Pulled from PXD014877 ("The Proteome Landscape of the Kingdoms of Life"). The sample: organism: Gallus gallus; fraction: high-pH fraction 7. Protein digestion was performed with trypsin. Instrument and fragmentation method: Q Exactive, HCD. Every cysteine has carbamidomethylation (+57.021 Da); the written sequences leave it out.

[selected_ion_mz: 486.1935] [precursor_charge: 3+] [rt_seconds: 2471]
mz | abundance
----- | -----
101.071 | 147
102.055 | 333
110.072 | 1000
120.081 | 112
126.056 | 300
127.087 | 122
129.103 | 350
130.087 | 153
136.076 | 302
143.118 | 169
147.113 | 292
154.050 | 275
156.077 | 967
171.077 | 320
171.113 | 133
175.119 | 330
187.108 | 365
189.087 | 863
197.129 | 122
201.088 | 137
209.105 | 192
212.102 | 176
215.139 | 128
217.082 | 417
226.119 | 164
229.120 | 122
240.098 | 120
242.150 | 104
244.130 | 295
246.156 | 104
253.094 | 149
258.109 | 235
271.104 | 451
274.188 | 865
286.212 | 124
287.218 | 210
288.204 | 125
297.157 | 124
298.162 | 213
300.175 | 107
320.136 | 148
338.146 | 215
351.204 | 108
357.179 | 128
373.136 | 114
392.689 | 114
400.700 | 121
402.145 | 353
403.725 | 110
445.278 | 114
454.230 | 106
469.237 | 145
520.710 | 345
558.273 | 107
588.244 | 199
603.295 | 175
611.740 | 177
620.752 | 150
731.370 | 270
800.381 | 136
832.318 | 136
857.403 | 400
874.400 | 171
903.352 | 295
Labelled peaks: E immonium at 102.055; H immonium at 110.072; y(1) at 156.077; a(2) at 189.087; b(2) at 217.082; y(2)-H2O at 253.094; y(2) at 271.104; int(EAH-H2O) at 320.136; int(EAH) at 338.146; y(3) at 402.145; y(9)++ at 520.710; y(5) at 588.244; y(11)-H2O++ at 611.740; y(11)++ at 620.752; y(7) at 832.318; y(8) at 903.352
Possible peptides: {"SEEAHAEDSVMDH": "confident"}
Modified residues: none
Molecular formula: C57H85N17O26S
Precursor mass error: +1.0 ppm
Share of listed intensity explained: 40%
Bond coverage: 8 of 12
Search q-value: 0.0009
Observed mass: 1455.559 Da